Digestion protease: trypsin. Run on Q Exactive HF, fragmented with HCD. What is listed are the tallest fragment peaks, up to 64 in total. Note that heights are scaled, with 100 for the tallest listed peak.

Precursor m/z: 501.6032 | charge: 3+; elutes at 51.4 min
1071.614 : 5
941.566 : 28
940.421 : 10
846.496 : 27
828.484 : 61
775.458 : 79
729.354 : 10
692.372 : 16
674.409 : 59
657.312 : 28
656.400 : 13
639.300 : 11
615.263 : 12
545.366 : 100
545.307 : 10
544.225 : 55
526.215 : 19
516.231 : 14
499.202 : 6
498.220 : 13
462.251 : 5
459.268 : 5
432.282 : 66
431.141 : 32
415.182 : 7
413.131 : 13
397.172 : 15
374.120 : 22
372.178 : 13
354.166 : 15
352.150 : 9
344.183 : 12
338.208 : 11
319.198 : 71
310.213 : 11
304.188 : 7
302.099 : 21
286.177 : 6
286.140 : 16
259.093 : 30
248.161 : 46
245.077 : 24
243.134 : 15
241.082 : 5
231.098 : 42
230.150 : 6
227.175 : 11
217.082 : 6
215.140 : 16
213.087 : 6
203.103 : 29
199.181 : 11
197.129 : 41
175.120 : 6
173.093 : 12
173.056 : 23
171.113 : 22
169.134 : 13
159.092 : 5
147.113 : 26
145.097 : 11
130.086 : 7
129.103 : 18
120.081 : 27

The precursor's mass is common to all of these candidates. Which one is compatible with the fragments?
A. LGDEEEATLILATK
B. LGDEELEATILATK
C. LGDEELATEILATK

LGDEELATEILATK, listed as C. b and y ions matched to peaks: 9 for A, 11 for B and 13 for C.

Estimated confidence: 99%
Fragment matches: y1 (147.113), y2 (248.161), y3 (319.198), y4 (432.282), y5 (545.366), y6 (674.409), y7 (775.458), y8 (846.496), b2 (171.113), b3 (286.140), b4 (415.182), b5 (544.225), b6 (657.312), y1-H2O (129.103), y1-NH3 (130.086), y2-H2O (230.150), y6-H2O (656.400), y8-H2O (828.484), y9-H2O (941.566), b4-H2O (397.172), b5-H2O (526.215), b6-H2O (639.300), b9-H2O (940.421), a5 (516.231), AT-CO internal (145.097), GD internal (173.056), AT internal (173.093), IL-CO internal (199.181), TE-CO internal (203.103), TE-H2O internal (213.087), EL-CO internal (215.140), DE-CO internal (217.082), IL internal (227.175), TE internal (231.098), EE-H2O internal (241.082), EL internal (243.134), DE internal (245.077), EE internal (259.093), LAT internal (286.177), GDE internal (302.099), TEI internal (344.183), EEL-H2O internal (354.166), EEL internal (372.178), DEE internal (374.120), GDEE internal (431.141)